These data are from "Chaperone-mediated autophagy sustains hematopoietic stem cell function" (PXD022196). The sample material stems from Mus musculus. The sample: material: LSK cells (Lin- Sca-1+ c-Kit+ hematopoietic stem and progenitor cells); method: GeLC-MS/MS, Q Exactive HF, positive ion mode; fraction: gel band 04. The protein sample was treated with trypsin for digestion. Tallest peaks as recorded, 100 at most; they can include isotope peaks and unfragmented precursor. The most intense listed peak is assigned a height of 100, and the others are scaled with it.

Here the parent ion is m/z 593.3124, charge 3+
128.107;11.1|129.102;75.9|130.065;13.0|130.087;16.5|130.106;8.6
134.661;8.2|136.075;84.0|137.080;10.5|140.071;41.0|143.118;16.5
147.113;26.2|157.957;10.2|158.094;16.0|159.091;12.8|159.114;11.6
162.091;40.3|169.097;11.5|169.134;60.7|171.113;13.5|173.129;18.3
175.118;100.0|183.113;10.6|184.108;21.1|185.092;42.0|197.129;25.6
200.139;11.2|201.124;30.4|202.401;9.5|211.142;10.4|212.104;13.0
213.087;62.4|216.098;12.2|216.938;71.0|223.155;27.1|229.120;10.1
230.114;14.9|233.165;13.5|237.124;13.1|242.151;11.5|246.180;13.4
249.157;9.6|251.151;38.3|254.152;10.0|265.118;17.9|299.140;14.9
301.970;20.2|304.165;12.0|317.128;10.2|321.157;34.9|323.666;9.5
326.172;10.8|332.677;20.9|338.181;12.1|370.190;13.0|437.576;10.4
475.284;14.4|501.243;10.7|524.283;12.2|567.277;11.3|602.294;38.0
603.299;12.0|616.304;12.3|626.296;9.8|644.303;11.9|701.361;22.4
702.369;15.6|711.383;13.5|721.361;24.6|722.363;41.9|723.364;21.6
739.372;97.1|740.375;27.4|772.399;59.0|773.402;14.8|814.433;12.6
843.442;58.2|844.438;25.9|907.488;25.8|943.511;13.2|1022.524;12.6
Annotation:
mz,ion
175.12,y(1) +R
501.24,y(3) +YY
602.29,y(4) +T
701.36,y(5) +V
772.40,y(6) +A
843.44,y(7) +A
251.15,b(2) +HI
338.18,b(3) +S
524.28,b(5) +SV
739.37,b(8) +TGG
370.19,b(8)++
158.09,y(1)-NH3
321.16,y(2)-NH3
1022.52,y(9)-NH3
304.17,b(6)-H2O++
332.68,b(7)-H2O++
721.36,b(8)-H2O
223.16,a(2)
212.10,int. GGP
216.10,int. TGG
242.15,int. VAA
136.08,imm Y
137.08,imm Y isotope
603.30,y(4) isotope
702.37,y(5) isotope
740.38,b(8) isotope
773.40,y(6) isotope
844.44,y(7) isotope
Candidates, best first: {"HISSVTGGPVAAVTYYR": "very strong"}
Modifications: none
Molecular formula: C80H124N22O24
Calculated mass: 1776.9159 Da
Bonds covered: 10 of 16
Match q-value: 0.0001
Precursor neutral mass: 1776.915 Da
Order taken from the database: H1-I2, S4-V5, T6-G8, P9-V10